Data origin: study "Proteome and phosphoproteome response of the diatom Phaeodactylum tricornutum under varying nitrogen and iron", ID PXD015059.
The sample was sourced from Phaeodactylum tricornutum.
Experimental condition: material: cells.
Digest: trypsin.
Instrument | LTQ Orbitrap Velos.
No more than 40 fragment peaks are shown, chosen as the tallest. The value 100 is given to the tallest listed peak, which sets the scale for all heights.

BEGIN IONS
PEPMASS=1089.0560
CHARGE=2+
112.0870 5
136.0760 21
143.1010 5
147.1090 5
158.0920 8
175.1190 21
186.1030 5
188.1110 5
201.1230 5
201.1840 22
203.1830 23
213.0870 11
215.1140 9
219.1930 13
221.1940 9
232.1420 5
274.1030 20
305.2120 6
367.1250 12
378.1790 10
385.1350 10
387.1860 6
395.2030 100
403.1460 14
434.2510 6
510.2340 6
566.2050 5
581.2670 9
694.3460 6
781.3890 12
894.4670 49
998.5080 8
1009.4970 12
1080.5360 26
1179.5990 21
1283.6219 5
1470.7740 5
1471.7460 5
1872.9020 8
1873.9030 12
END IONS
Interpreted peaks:
m/z 112.0870: immonium R-17
m/z 136.0760: immonium Y
m/z 158.0920: y1-17
m/z 175.1190: y1
m/z 201.1230: internal IS
m/z 213.0870: b2-18
m/z 215.1140: y2-17
m/z 232.1420: y2
m/z 274.1030: internal TGD
m/z 305.2120: whole tag
m/z 378.1790: y3-17
m/z 385.1350: b4-18
m/z 387.1860: internal ADIS
m/z 395.2030: y3
m/z 403.1460: b4
m/z 510.2340: y4
m/z 566.2050: b5
m/z 581.2670: y5
m/z 694.3460: y6
m/z 781.3890: y7
m/z 894.4670: y8
m/z 998.5080: b6
m/z 1009.4970: y9
m/z 1080.5360: y10
m/z 1179.5990: y11
m/z 1283.6219: b9
Plausible peptides:
1. (ac)-STGDYK(itraq8)VADISLADYGR (99%)
Formula: C88[13C]7H149N24[15N]O33
Error: +0.9 ppm
Matched intensity: 75%
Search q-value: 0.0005
Neutral mass: 2176.097 Da
Stretches of unproven order: S1-D4